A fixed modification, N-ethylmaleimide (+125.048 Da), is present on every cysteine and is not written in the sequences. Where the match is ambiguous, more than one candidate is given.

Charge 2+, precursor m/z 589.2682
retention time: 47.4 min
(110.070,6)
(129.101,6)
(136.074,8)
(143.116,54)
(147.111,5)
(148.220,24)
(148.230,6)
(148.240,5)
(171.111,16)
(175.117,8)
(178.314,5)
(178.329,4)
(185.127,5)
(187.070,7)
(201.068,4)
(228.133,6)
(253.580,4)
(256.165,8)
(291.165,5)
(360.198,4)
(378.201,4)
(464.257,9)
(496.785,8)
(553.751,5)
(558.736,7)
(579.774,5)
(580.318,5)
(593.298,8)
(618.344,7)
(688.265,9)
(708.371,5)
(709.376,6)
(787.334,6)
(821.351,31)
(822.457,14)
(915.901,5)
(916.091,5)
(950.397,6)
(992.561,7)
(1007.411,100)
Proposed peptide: AVGECEAAFR (99%)
Modifications: only the fixed ones; Theoretical neutral mass: 1176.5234 Da; Error: -1.3 ppm; Intensity explained: 57%; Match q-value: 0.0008; Observed mass: 1176.522 Da; Stretches of unproven order: A7-F9
Annotated peaks:
* 143.116 = a(2)
* 171.111 = b(2)
* 175.117 = y(1)
* 187.070 = int GE
* 228.133 = b(3)
* 464.257 = y(4)
* 553.751 = y(9)++
* 593.298 = y(5)
* 821.351 = y(6)
* 950.397 = y(7)
* 1007.411 = y(8)

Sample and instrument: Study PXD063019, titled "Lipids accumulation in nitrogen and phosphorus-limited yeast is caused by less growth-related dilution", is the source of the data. Species in the dataset: Yarrowia lipolytica and Rhodotorula toruloides. Experimental condition: strain: IFO0880; material: cells; method: label-free data-dependent acquisition, Orbitrap Fusion Lumos. The digesting enzyme was trypsin. Dissociation method: HCD.